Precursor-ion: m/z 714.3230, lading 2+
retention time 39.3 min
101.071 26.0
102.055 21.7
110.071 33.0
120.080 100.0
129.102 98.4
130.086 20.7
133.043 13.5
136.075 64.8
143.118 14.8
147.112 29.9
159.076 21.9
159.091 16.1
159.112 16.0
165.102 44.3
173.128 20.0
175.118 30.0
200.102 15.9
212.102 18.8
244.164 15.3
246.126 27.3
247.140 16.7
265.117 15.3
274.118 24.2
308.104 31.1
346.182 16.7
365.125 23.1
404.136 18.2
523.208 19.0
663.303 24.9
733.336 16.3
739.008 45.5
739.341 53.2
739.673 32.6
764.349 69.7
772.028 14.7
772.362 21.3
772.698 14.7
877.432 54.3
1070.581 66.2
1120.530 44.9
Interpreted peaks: 175.118 -> y1 +R | 663.303 -> y5 | 764.349 -> y6 +T | 877.432 -> y7 +I | 1120.530 -> y9 +GW | 308.104 -> b2 +FC(cam) | 365.125 -> b3 +G | 404.136 -> int(C(cam)GW) | 120.080 -> imm F | 133.043 -> imm C(cam) | 159.091 -> imm W
Assignment: FC(cam)GWITSTE(cam)NR, 50%
Neutral mass: 1426.631 Da

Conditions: Biological source: Phaeodactylum tricornutum. Sample conditions: material: cells. The protein sample was treated with trypsin for digestion. Data were collected on Q Exactive Plus.